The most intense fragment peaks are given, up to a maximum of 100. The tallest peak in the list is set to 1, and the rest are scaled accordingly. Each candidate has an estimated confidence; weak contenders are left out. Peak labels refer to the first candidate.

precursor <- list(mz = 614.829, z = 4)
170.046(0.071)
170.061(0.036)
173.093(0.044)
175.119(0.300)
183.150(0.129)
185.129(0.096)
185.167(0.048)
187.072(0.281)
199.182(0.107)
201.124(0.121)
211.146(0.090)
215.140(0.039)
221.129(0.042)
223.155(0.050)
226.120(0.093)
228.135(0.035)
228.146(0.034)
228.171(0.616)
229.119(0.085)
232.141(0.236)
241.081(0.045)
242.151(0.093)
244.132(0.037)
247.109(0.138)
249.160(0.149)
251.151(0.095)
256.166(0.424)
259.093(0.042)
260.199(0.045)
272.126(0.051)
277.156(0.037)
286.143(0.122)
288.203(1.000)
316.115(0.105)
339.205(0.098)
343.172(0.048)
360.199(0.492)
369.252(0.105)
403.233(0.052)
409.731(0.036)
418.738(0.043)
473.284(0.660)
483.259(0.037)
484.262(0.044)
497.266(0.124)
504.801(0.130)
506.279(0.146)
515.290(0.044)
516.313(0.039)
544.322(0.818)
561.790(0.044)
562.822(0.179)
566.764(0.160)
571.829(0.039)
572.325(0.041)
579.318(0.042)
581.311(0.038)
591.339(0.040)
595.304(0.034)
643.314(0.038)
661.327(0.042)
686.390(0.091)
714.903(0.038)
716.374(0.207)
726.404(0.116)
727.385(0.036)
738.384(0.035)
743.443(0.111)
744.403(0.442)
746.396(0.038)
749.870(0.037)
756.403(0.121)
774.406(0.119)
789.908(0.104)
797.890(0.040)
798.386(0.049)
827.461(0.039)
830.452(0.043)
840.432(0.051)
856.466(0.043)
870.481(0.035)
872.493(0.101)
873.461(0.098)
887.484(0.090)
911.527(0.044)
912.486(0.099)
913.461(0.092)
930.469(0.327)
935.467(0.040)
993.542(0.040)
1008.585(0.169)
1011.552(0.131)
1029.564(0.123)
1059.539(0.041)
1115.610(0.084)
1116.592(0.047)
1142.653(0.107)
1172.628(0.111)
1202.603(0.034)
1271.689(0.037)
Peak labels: y1 +R 175.119 | y2 +G 232.141 | y3 +Q 360.199 | y4 +I 473.284 | y5 +A 544.322 | y7 +EA 744.403 | y9 +GE 930.469 | b2 +[Carbamidomethyl]-VV 256.166 | b3 +I 369.252 | b6 +NKD 726.404 | b7 +T 827.461 | b9 +TT 1029.564 | b9²⁺ 515.290 | b10 +I 1142.653 | b10²⁺ 571.829 | y3-NH3 343.172 | y7-NH3 727.385 | y15-NH3²⁺ 756.403 | b9-H2O 1011.552 | b9-H2O²⁺ 506.279 | b10-H2O²⁺ 562.822 | b17-H2O²⁺ 912.486 | a2 228.171 | int(AI) 185.129 | int(GE) 187.072 | int(ID-CO) 201.124 | int(TI) 215.140 | int(IN) 228.135 | int(ID) 229.119 | int(EE-H2O) 241.081 | int(IQ) 242.151 | int(KD) 244.132 | int(EE) 259.093 | int(DGV) 272.126 | int(IDG) 286.143 | int(GEE) 316.115
Suggested sequence: [Carbamidomethyl]-VVINKDTTTIIDGVGEEAAIQGR
Match confidence: moderate
Neutral mass: 2455.287 Da

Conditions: Proteolysis was carried out with trypsin. Fragmentation by HCD; spectra measured on Q Exactive.